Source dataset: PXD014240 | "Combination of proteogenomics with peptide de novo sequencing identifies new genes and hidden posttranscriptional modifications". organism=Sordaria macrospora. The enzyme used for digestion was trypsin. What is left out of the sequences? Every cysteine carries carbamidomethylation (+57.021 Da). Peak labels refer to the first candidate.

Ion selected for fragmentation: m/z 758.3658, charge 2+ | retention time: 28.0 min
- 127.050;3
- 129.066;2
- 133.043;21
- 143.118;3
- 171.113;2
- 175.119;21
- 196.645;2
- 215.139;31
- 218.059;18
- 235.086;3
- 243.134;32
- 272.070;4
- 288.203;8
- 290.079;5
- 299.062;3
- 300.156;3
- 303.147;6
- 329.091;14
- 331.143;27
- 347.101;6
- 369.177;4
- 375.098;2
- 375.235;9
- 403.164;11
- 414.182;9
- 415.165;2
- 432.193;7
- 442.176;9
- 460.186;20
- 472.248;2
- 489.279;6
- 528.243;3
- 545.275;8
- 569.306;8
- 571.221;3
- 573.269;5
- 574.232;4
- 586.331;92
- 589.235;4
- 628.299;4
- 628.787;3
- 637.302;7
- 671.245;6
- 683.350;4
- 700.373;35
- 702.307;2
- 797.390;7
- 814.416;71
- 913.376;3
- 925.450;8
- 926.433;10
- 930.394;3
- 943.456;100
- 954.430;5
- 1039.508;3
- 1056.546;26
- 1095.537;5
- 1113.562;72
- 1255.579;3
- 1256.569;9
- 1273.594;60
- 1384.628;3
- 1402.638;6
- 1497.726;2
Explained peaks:
y1+ +R	175.119
y2+ +I	288.203
y3+ +S	375.235
y4+ +N	489.279
y5+ +P	586.331
y6+ +N	700.373
y7+ +N	814.416
y8+ +E	943.456
y9+ +L	1056.546
y10+ +G	1113.562
y11+ +C	1273.594
y11++	637.302
y12+ +E	1402.638
b2+ +IE	243.134
b3+ +C	403.164
b4+ +G	460.186
b5+ +L	573.269
b6+ +E	702.307
b8+ +NN	930.394
y4-NH3+	472.248
y5-NH3+	569.306
y6-NH3+	683.350
y7-NH3+	797.390
y8-H2O+	925.450
y8-NH3+	926.433
y9-NH3+	1039.508
y11-H2O+	1255.579
y11-NH3+	1256.569
y11-H2O++	628.299
y11-NH3++	628.787
y12-H2O+	1384.628
b4-H2O+	442.176
b8-NH3+	913.376
a2+	215.139
a4+	432.193
a5+	545.275
internal-GL-CO	143.118
internal-GL	171.113
internal-CG	218.059
internal-EC-H2O	272.070
internal-EC	290.079
internal-GLE	300.156
internal-ECG-H2O	329.091
internal-CGL	331.143
internal-ECG	347.101
immonium C(cam)	133.043
Sequences that fit: {"IECGLENNPNSIR": "very strong"}
Mods: only the fixed ones; Monoisotopic mass: 1514.7147 Da; Bond coverage: 12 of 12; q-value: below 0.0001; Source protein: Histone deacetylase interacting domain-containing protein (SMACR_05784, A0A8S8ZG17); Protein positions: 295-307; Observed mass: 1514.717 Da